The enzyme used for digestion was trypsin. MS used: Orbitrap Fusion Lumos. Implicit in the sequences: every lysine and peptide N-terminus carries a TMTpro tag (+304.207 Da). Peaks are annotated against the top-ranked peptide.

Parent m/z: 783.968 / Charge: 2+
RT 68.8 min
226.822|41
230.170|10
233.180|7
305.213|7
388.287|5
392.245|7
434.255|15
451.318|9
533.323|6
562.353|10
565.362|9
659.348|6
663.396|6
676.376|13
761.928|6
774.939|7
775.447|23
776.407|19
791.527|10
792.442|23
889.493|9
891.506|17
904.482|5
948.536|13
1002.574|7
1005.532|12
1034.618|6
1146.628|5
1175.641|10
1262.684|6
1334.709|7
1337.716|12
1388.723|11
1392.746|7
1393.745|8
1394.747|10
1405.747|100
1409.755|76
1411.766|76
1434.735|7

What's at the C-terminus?
K, that is, lysine.

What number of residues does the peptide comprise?
8 residues in total.

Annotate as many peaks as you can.
y1 +K 451.318, y2 +N 565.362, y4 +LL 791.527, y6 +QD 1034.618, b1 +E 434.255, b2 +V 533.323, b4 +QD 776.407, b5 +L 889.493, b6 +L 1002.574, p-NH3 2+ 775.447, tag ion 305.213

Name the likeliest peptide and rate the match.
EVQDLLNK (confidence 0.99)
Likely also present: SGLTEVGPTVFR (2+), giving b3 562.353, b4 663.396, y6 676.376, b5 792.442, b6 891.506, y8 904.482, y9 1005.532, b9 1146.628, y11 1175.641